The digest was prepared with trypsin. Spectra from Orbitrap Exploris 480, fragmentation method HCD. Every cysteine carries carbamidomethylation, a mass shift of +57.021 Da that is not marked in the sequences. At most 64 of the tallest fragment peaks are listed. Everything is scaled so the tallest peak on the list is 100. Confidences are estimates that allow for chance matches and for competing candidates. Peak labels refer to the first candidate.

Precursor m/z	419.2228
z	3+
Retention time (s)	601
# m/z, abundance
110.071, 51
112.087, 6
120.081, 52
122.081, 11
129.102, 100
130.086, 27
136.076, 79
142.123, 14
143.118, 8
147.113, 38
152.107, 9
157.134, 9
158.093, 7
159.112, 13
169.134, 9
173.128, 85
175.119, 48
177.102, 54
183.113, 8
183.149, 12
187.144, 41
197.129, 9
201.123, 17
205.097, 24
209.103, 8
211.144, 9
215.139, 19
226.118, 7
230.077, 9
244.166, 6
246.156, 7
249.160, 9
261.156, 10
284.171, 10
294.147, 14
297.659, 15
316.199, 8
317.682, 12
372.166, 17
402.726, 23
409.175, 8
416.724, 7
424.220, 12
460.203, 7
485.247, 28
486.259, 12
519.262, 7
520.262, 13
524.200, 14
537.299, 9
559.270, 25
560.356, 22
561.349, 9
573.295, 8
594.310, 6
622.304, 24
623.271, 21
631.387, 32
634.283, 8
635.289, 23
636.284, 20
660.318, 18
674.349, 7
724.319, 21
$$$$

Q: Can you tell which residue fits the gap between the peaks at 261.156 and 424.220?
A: Delta = 163.064; match: tyrosine (Y) (residue mass 163.063).

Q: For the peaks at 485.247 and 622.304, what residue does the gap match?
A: Here the gap is 137.057, a match for histidine (H) with its residue mass of 137.059.

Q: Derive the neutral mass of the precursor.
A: With 1.00728 as the proton mass, (m/z − 1.00728) × 3 = 1254.647 Da.

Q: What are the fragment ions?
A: 129.102 (y1-H2O), 136.076 (immonium Y), 110.071 (immonium H), 147.113 (y1), 485.247 (b4), 130.086 (y1-NH3), 622.304 (b5), 317.682 (y5^2+), 424.220 (y3), 261.156 (y2), 537.299 (y4), 230.077 (b2), 416.724 (b7^2+), 112.087 (immonium R-NH3), 594.310 (a5)

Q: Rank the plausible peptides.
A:
1. DNVRHPLYNK - 0.99

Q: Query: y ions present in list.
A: y1, y2, y3, y4 and y5.

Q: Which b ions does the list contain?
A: b2, b4, b5 and b7.

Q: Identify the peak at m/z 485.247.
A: That's b4 at m/z 485.247, in other words the first 4 residues (DNVR), charge 1+.